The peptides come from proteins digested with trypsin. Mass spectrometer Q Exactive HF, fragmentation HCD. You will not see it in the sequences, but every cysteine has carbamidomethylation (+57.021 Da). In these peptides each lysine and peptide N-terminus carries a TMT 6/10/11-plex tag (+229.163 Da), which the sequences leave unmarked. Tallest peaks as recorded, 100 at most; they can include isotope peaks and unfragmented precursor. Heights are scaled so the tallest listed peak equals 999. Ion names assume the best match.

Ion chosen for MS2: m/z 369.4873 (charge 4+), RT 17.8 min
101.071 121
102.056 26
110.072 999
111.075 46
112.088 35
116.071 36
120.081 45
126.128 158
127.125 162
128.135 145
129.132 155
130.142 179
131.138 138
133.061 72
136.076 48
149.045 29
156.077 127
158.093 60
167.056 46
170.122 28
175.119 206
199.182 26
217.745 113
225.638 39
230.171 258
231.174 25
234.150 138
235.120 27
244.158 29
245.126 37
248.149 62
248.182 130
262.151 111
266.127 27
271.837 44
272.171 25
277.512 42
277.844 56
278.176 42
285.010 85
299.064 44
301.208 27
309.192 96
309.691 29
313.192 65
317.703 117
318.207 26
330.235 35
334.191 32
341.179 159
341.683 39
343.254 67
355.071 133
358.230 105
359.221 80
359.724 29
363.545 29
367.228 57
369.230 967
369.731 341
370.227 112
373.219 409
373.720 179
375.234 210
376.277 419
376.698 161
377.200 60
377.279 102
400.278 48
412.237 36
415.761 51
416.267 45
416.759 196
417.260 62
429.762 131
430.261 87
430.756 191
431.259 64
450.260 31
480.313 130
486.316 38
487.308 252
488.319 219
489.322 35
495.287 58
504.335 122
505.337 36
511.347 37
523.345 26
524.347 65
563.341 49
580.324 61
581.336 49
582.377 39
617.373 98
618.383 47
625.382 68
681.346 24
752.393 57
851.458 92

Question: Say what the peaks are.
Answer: y1 at 376.277, y2 at 504.335, b1 at 343.254, b2 at 480.313, b3 at 617.373, b3²⁺ at 309.192, b4²⁺ at 373.219, b5²⁺ at 429.762, b7³⁺ at 367.228, y2-NH3 at 487.308, y2-NH3²⁺ at 244.158, immonium Q at 101.071, immonium H at 110.072, tag ion at 230.171, reporter at 126.128, reporter at 127.125, reporter at 128.135, reporter at 129.132, reporter at 130.142, reporter at 131.138, immonium H M+1 at 111.075, tag ion M+1 at 231.174, b3²⁺ M+1 at 309.691, b4²⁺ M+1 at 373.720, y1 M+1 at 377.279, b5²⁺ M+1 at 430.261, y2 M+1 at 505.337

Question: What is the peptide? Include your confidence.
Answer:
1) IHHQIIQK (confidence 0.99)
Likely interfering peptide: QHADAVHLISR/4 at m/z 369.71, with y1 at 175.119, y2 at 262.151, y3 at 375.234, y4 at 488.319, b2 at 495.287, y5 at 625.382, b5 at 752.393, b6 at 851.458